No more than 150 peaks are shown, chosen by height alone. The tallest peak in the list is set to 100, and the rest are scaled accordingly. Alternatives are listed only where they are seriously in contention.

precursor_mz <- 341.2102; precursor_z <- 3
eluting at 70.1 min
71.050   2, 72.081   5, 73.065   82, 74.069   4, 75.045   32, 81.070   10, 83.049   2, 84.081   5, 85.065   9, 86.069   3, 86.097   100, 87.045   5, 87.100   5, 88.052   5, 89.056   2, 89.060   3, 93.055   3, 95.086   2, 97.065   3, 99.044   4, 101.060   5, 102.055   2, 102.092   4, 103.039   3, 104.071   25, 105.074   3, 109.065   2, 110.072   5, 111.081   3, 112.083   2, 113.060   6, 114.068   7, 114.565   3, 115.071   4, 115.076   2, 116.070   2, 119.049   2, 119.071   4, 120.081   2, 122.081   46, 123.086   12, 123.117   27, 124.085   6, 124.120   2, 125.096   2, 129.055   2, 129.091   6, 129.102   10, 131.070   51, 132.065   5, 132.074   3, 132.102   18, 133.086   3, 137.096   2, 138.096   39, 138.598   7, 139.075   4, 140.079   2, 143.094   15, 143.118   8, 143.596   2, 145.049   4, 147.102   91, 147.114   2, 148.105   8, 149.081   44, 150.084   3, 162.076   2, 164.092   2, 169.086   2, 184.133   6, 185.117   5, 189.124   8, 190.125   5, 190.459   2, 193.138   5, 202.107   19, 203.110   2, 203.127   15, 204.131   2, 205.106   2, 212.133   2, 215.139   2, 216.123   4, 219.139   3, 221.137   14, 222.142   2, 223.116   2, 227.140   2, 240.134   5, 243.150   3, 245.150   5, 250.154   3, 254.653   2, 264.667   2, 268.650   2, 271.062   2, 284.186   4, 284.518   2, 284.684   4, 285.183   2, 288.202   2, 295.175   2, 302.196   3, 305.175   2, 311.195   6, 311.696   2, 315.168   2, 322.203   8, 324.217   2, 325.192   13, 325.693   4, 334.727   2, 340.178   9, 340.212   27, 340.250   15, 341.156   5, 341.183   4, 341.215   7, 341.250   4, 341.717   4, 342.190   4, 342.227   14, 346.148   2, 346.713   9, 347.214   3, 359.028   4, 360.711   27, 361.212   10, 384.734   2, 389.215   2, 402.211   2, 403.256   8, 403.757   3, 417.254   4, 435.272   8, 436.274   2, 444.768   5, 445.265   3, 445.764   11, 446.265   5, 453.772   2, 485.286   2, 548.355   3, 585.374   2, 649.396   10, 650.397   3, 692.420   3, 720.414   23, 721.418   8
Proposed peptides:
1. HERILAIGL - 85%
2. other - 15%
Molecular formula: C46H80N14O12
Monoisotopic mass: 1020.6080 Da
Explained intensity: 20%
Protein match: Ras GTPase-activating-like protein IQGAP1 (IQGAP1, P46940)
Neutral mass: 1020.609 Da
Order not shown by the fragments: H1-I4
Fragment ions:
* 132.102 = y1
* 189.124 = y2
* 268.650 = b4^2+
* 325.192 = b5^2+
* 720.414 = b6
* 360.711 = b6^2+
* 417.254 = b7^2+
* 445.764 = b8^2+
* 692.420 = a6
* 86.097 = immonium L/I
* 102.055 = immonium E
* 110.072 = immonium H
* 87.100 = immonium L/I iso1
* 325.693 = b5^2+ iso1
* 361.212 = b6^2+ iso1
* 446.265 = b8^2+ iso1
* 721.418 = b6 iso1

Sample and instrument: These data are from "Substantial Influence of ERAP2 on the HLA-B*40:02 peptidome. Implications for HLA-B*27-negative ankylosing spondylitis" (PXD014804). This sample is of Homo sapiens origin. Conditions of this sample: strain: HMy2.C1R transfected with HLA-B*40:02; material: B lymphoblastoid cells; extract: HLA class I-bound peptides (W6/32 immunoaffinity, acid elution). No protease was used to prepare these peptides. Tandem mass spectra were obtained on Q Exactive by means of HCD fragmentation.